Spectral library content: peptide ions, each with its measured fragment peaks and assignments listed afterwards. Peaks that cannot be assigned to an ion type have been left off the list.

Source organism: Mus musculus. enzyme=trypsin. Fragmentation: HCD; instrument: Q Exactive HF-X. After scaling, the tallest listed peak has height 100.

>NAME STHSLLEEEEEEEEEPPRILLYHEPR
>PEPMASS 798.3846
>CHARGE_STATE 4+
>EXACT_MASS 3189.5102
mass/charge, Height %, assignment
231.097, 9.22, internal EE-CO
241.082, 34.13, internal EE-H2O
243.132, 7.73, internal LE
259.092, 37.48, internal EE
272.172, 41.06, y(2)
326.143, 8.77, b(3)
370.125, 16.40, internal EEE-H2O
388.136, 12.02, internal EEE
395.166, 5.47, b(4)-H2O
413.176, 11.70, b(4)
464.271, 8.48, y(11)+++
498.264, 5.58, a(5)
508.251, 17.58, b(5)-H2O
513.740, 8.03, b(9)++
526.263, 19.25, b(5)
538.271, 15.18, y(4)
639.345, 32.63, b(6)
695.901, 100.00, y(11)++
824.944, 54.63, y(13)++
889.466, 70.22, y(14)++
897.431, 37.71, b(8)
944.976, 15.10, y(15)-H2O++
945.474, 25.56, y(15)-NH3++
953.988, 69.94, y(15)++
1018.507, 52.39, y(16)++
1026.477, 38.93, b(9)
1083.031, 28.25, y(17)++
1147.559, 14.77, y(18)++
1155.526, 28.16, b(10)
1284.561, 15.85, b(11)
1413.594, 5.72, b(12)
1414.595, 5.72, b(12) 13C
1542.658, 3.40, b(13)
Chance of being right: 0.99